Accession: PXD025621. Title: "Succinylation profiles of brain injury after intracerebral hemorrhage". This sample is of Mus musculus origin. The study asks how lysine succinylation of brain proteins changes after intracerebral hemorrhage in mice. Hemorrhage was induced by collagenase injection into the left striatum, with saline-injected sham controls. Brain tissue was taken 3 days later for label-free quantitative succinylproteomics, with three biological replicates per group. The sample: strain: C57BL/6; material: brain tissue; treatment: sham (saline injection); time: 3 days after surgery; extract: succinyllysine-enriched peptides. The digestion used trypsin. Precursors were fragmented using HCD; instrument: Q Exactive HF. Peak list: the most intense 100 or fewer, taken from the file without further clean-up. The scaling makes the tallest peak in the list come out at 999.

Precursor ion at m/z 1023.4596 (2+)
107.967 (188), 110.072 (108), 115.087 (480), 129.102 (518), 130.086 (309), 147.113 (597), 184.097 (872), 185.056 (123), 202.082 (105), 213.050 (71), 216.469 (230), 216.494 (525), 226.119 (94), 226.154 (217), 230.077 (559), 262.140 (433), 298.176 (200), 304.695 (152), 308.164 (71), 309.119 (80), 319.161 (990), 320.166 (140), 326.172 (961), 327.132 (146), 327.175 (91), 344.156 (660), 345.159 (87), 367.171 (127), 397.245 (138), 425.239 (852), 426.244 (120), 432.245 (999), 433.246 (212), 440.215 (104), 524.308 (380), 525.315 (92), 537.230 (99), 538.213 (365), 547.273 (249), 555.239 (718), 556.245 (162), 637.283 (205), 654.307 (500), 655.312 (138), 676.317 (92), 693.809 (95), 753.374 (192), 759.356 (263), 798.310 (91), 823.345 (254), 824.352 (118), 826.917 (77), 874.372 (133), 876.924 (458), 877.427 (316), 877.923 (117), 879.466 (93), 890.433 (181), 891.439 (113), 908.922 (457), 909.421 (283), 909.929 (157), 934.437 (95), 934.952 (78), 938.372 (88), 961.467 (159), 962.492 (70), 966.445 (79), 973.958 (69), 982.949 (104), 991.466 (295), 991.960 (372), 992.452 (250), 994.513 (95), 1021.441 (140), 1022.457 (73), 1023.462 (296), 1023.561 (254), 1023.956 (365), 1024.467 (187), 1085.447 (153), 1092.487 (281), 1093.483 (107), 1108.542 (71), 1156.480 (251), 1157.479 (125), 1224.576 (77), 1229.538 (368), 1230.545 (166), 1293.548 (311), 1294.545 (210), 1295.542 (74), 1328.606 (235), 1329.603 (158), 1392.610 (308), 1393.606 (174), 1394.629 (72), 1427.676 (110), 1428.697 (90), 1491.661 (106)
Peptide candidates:
* DNPK[Succinyl]VVHAFDM[Oxidation]EDLGDK [near certain, 99%]
Modified residues: succinylation on K4 and oxidation on M11 | Precursor mass error: -0.1 ppm | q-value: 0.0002 | Source protein: CDGSH iron-sulfur domain-containing protein 1 (Cisd1, Q91WS0) | Residues: 52-68 | Taxon: Mus musculus
Assigned peaks:
  110.072 imm. H
  129.102 y1-H2O
  130.086 y1-NH3
  147.113 y1
  202.082 a2
  213.050 b2-NH3
  230.077 b2
  262.140 y2
  298.176 internal PK[Succinyl]-CO
  309.119 b3-H2O
  319.161 y3
  320.166 y3 isotope
  326.172 internal PK[Succinyl]
  327.132 b3
  327.175 internal PK[Succinyl] isotope
  425.239 internal PK[Succinyl]V
  426.244 internal PK[Succinyl]V isotope
  432.245 y4
  433.246 y4 isotope
  440.215 internal NPK[Succinyl]
  524.308 internal PK[Succinyl]VV
  525.315 internal PK[Succinyl]VV isotope
  537.230 b4-H2O
  538.213 b4-NH3
  547.273 y5
  555.239 b4
  556.245 b4 isotope
  637.283 b5-NH3
  654.307 b5
  655.312 b5 isotope
  676.317 y6
  753.374 b6
  759.356 y7-CH4SO
  823.345 y7
  824.352 y7 isotope
  874.372 y8-CH4SO
  876.924 y15-CH4SO 2+
  877.427 y15-CH4SO 2+ isotope
  877.923 y15-CH4SO 2+ 2nd isotope
  890.433 b7
  891.439 b7 isotope
  908.922 y15 2+
  909.421 y15 2+ isotope
  909.929 y15 2+ 2nd isotope
  938.372 y8
  961.467 b8
  991.466 prec-CH4SO 2+
  991.960 prec-CH4SO 2+ isotope
  1021.441 y9-CH4SO
  1023.462 prec 2+
  1023.956 prec 2+ isotope
  1085.447 y9
  1092.487 y10-CH4SO
  1093.483 y10-CH4SO isotope
  1108.542 b9
  1156.480 y10
  1157.479 y10 isotope
  1229.538 y11-CH4SO
  1230.545 y11-CH4SO isotope
  1293.548 y11
  1294.545 y11 isotope
  1295.542 y11 2nd isotope
  1328.606 y12-CH4SO
  1329.603 y12-CH4SO isotope
  1392.610 y12
  1393.606 y12 isotope
  1427.676 y13-CH4SO
  1491.661 y13